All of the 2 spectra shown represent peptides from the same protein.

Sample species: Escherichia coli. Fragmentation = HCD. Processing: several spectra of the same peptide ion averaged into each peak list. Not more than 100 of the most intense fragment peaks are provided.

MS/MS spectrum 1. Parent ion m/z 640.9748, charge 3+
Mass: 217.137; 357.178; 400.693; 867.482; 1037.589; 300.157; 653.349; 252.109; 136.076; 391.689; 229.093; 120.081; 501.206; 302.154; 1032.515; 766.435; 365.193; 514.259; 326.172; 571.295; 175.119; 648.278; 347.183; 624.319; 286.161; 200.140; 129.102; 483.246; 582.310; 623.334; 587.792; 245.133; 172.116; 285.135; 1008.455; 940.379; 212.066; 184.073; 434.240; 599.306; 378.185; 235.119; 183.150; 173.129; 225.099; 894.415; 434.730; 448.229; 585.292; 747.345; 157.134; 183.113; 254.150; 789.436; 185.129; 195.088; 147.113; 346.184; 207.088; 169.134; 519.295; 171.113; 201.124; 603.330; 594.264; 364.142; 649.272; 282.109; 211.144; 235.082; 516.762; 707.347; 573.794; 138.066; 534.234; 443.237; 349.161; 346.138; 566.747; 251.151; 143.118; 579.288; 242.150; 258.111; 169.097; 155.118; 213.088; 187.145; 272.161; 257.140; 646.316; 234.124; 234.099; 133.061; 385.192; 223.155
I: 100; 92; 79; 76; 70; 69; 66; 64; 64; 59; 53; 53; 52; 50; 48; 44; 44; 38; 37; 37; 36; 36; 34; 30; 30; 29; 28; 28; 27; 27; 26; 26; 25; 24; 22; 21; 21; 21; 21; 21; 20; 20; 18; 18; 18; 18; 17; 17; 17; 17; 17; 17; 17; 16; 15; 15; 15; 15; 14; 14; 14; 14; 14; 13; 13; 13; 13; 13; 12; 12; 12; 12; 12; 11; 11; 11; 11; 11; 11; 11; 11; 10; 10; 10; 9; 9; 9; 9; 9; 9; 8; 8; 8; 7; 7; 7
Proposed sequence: HNLPHNSLNFVFHGGSGS
Confidence: confident, 99%
Peak assignments: {"y(6)": 501.206, "y(7)": 648.278, "y(8)": 747.345, "y(9)": 894.415, "y(10)": 1008.455, "b(2)": 252.109, "b(3)": 365.193, "b(5)": 599.306, "b(5)++": 300.157, "b(6)++": 357.178, "b(7)++": 400.693, "b(9)++": 514.259, "b(10)++": 587.792, "y(5)-H2O": 346.138, "b(2)-H2O": 234.099, "b(2)-NH3": 235.082, "b(3)-H2O": 347.183, "b(7)-H2O++": 391.689, "b(8)-H2O++": 448.229, "internal PHN": 349.161, "immonium F": 120.081, "y(7) 13C": 649.272}

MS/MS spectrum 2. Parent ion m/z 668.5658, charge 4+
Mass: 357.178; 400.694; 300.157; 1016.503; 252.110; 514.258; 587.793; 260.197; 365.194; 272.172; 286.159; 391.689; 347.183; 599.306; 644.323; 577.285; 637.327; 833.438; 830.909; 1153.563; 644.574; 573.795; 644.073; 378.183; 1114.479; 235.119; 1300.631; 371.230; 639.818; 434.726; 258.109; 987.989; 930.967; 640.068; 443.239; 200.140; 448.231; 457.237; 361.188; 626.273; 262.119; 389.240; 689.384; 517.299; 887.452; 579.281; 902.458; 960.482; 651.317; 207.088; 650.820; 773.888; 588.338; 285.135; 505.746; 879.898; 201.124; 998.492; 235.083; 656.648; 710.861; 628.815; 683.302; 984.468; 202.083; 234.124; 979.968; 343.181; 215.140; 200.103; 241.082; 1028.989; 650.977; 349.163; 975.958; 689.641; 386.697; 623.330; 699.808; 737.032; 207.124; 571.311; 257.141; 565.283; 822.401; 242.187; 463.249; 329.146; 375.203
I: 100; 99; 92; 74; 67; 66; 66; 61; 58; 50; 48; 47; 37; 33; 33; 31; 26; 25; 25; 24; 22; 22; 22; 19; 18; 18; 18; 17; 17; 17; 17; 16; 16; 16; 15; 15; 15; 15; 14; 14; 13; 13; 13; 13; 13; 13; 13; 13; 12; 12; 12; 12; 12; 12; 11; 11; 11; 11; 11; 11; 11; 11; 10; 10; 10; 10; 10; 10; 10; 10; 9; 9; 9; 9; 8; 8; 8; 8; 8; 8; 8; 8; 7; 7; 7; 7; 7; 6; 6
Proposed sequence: HNLPHNSLNFVFHGGS(+79.97)GSTAQEIK
Confidence: fairly confident, 90%
Other contenders: HNLPHNSLNFVFHGGSGS(+79.97)TAQEIK - doubtful, 10%
These differ only in where the modification sits.
Peak assignments, assuming the first: {"y(2)": 260.197, "y(3)": 389.240, "y(4)": 517.299, "y(5)": 588.338, "y(6)": 689.384, "y(8)": 833.438, "y(11)": 1114.479, "y(12)++": 626.273, "y(13)++": 699.808, "y(16)++": 879.898, "b(2)": 252.110, "b(3)": 365.194, "b(5)": 599.306, "b(5)++": 300.157, "b(6)++": 357.178, "b(7)++": 400.694, "b(8)++": 457.237, "b(9)++": 514.258, "b(10)++": 587.793, "b(11)++": 637.327, "b(12)++": 710.861, "y(2)-H2O": 242.187, "y(3)-H2O": 371.230, "y(5)-NH3": 571.311, "y(5)-NH3++": 286.159, "y(9)-H3PO4": 902.458, "y(11)-H3PO4": 1016.503, "y(12)-H3PO4": 1153.563, "y(12)-H3PO4++": 577.285, "y(13)-H3PO4": 1300.631, "y(13)-H3PO4++": 650.820, "y(15)-H3PO4++": 773.888, "y(16)-H3PO4++": 830.909, "y(17)-H3PO4++": 887.452, "y(18)-H3PO4++": 930.967, "y(19)-H3PO4++": 987.989, "b(2)-NH3": 235.083, "b(3)-H2O": 347.183, "b(7)-H2O++": 391.689, "b(8)-H2O++": 448.231, "b(9)-NH3++": 505.746, "b(10)-NH3++": 579.281, "b(11)-NH3++": 628.815, "b(20)-H3PO4++": 1028.989, "parent-H3PO4++++": 644.073, "internal AQ": 200.103, "internal SL": 201.124, "internal NS": 202.083, "internal PH-CO": 207.124, "internal NF-CO": 234.124, "internal PH": 235.119, "internal FH-CO": 257.141, "internal QE": 258.109, "internal NF": 262.119, "internal FH": 285.135, "internal AQE": 329.146, "internal PHN": 349.163, "internal NFV": 361.188, "internal LNF": 375.203, "parent-H3PO4++++ 13C": 644.323, "parent-H3PO4++++ 13C2": 644.574, "y(13)-H3PO4++ 13C": 651.317}

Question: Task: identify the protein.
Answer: Fructose-bisphosphate aldolase class 2 (fbaA, P0AB71).

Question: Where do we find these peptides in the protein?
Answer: HNLPHNSLNFVFHGGSGS (253-270), HNLPHNSLNFVFHGGSGSTAQEIK (253-276).

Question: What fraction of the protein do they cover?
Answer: Covered residues: 24/359 (7%).